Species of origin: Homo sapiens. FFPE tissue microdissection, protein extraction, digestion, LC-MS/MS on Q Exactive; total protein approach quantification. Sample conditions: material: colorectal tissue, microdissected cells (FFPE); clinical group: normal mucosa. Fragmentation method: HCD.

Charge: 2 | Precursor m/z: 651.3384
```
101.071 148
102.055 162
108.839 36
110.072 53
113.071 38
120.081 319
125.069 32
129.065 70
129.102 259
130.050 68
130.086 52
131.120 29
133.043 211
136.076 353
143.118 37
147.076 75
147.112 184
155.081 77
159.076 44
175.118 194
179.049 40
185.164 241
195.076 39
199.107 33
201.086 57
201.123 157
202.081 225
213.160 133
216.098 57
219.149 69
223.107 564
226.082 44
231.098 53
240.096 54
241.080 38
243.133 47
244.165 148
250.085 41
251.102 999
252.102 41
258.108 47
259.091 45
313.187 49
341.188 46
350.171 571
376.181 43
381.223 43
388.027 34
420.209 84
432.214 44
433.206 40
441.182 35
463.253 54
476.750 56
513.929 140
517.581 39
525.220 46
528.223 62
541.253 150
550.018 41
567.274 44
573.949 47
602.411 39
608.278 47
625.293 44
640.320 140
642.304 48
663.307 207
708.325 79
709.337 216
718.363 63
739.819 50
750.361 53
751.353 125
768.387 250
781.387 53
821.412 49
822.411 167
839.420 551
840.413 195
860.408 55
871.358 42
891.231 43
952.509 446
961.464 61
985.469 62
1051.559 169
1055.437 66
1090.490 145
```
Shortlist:
- SYVLAQVC(cam)HPK: 99%
Formula: C58H92N16O16S
Monoisotopic mass: 1300.6598 Da
Intensity explained: 57%
Cleavages seen: 9 of 10
From protein: IgGFc-binding protein (FCGBP, Q9Y6R7)
Organism: Homo sapiens
Neutral mass: 1300.662 Da
Order not shown by the fragments: S1-Y2
Peak annotations: [(101.071, "imm Q"), (110.072, "imm H"), (129.102, "y1-H2O"), (130.086, "y1-NH3"), (133.043, "imm C(cam)"), (136.076, "imm Y"), (147.112, "y1"), (185.164, "int(VL-CO)"), (213.160, "int(VL)"), (223.107, "a2"), (244.165, "y2"), (251.102, "b2"), (313.187, "int(LAQ)"), (350.171, "b3"), (376.181, "y6-NH3^2"), (381.223, "y3"), (420.209, "y7^2"), (463.253, "b4"), (476.750, "y8^2"), (525.220, "int(QVC(cam)H)"), (541.253, "y4"), (640.320, "y5"), (751.353, "y6-NH3"), (768.387, "y6"), (839.420, "y7"), (952.509, "y8"), (1051.559, "y9")]